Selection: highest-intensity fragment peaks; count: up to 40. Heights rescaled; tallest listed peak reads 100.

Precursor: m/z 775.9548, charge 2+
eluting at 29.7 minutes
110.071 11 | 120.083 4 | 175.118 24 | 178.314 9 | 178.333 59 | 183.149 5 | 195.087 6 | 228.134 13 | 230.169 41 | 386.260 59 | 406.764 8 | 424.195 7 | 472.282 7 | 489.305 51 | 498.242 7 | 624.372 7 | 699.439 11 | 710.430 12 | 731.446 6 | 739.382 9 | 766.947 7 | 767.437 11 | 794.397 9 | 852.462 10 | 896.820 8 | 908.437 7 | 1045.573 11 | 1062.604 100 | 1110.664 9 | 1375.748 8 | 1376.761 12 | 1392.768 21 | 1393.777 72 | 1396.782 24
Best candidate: MK[+229.1629]PILLQGHER
Chance of being right: 99%
Elemental formula: C66[13C]4H120N19[15N]O17S; Calculated monoisotopic mass: 1549.8966 Da; Error: -1.0 ppm; Bond coverage: 7 of 10; Species: Homo sapiens; Precursor neutral mass: 1549.895 Da; Residues the ladder does not order: P3-I4, L6-Q7, G8-H9
Peak assignments:
110.071 11 [immonium H] | 120.083 4 [n/a] | 175.118 24 [y1] | 178.314 9 [n/a] | 178.333 59 [n/a] | 183.149 5 [n/a] | 195.087 6 [int(GH)] | 228.134 13 [n/a] | 230.169 41 [cleaved tag] | 386.260 59 [n/a] | 406.764 8 [b5++] | 424.195 7 [y3-NH3] | 472.282 7 [b2-NH3] | 489.305 51 [b2] | 498.242 7 [y4] | 624.372 7 [b9++] | 699.439 11 [b4] | 710.430 12 [y10++] | 731.446 6 [n/a] | 739.382 9 [y6] | 766.947 7 [prec-H2O++] | 767.437 11 [prec-NH3++] | 794.397 9 [n/a] | 852.462 10 [y7] | 896.820 8 [n/a] | 908.437 7 [n/a] | 1045.573 11 [y9-NH3] | 1062.604 100 [y9] | 1110.664 9 [n/a] | 1375.748 8 [n/a] | 1376.761 12 [n/a] | 1392.768 21 [n/a] | 1393.777 72 [n/a] | 1396.782 24 [n/a]

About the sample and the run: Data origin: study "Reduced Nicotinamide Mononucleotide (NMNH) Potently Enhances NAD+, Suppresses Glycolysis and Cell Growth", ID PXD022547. Organism(s): Homo sapiens. Sample conditions: material: cultured cells. Proteins were proteolysed with trypsin. Fragmentation by HCD; spectra measured on Orbitrap Fusion Lumos.